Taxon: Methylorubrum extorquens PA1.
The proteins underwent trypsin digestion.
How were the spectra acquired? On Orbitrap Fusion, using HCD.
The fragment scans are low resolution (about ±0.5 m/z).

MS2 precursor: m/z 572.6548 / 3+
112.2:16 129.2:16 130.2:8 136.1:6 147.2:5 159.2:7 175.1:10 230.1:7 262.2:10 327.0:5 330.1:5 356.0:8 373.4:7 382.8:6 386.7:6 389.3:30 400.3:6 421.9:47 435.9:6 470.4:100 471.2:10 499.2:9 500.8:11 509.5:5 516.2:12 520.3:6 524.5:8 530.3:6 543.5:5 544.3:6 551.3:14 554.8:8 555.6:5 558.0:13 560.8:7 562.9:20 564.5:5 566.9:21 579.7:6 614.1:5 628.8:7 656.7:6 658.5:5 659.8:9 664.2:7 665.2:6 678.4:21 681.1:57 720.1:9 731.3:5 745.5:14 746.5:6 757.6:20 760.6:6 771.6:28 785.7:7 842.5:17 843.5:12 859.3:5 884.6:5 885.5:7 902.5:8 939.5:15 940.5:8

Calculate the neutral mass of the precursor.
Taking the proton mass 1.00728 off the m/z and then multiplying by 3 gives 1714.943 Da.

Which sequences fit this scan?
{"AGARPAPRPPSPTVWR": "99%"}

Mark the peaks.
129.2 → b2
159.2 → imm. W
175.1 → y1
373.4 → y6++
389.3 → b8++
421.9 → y7++ or y11+++
470.4 → y8++
544.3 → y4-NH3
566.9 → p-H2O+++
658.5 → y5
678.4 → b14++
681.1 → y12++
745.5 → y6
746.5 → y6 13C
771.6 → b15++
842.5 → y7
939.5 → y8
940.5 → y8 13C

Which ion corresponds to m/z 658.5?
That peak, m/z 658.5, is y5: the last 5 residues (PTVWR), charge 1+.

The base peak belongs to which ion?
The peak at m/z 470.4 comes from y8++, that is, the last 8 residues (PPSPTVWR), charge 2+.

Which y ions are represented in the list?
y1, y5, y6, y7, y8 and y12.